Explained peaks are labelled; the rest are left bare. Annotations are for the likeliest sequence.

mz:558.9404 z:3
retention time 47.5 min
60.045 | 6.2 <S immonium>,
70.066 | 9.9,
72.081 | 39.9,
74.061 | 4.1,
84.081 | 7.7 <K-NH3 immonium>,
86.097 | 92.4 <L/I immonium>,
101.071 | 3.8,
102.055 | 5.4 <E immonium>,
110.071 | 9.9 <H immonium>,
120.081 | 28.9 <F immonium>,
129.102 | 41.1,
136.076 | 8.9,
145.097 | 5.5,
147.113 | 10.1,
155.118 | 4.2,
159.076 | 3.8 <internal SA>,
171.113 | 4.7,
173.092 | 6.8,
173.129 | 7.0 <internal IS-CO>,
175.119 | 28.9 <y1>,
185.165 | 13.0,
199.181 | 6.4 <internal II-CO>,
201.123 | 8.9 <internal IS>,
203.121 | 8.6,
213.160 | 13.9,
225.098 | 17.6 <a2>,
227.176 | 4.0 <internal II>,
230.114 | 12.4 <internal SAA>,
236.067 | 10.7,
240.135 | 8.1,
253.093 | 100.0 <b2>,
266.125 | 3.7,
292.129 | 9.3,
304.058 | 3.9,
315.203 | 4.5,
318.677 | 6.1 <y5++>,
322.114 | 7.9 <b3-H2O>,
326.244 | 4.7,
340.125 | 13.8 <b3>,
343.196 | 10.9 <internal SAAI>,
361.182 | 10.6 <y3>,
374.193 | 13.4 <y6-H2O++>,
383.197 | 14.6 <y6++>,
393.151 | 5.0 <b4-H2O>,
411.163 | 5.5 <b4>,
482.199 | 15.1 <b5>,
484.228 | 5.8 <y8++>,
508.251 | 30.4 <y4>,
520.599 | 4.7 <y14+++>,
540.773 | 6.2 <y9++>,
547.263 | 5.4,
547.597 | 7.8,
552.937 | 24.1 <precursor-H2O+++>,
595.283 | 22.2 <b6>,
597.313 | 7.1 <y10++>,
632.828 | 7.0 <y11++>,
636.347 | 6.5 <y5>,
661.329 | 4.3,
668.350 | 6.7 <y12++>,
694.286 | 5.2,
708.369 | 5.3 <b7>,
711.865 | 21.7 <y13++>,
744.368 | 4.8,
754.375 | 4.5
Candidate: DHSAAIISDEKFADR
Reliability: high
Modified residues: none | Mass error: -0.9 ppm | Bonds covered: 12 of 14 | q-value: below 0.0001 | Source protein: asparagine synthase (glutamine-hydrolyzing) (CNAG_05425, J9VX68) | Precursor neutral mass: 1673.799 Da | Residues whose order the peaks leave open: S8-D9, A13-D14

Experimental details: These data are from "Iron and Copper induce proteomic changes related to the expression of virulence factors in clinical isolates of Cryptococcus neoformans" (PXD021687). The specimen is from Cryptococcus neoformans VNI. Recorded for this sample: strain: clinical isolate 2807 (VNI); material: cytoplasmic protein extract of yeast cells; medium: minimal medium. Cleavage enzyme: trypsin. Instrument: Q Exactive HF.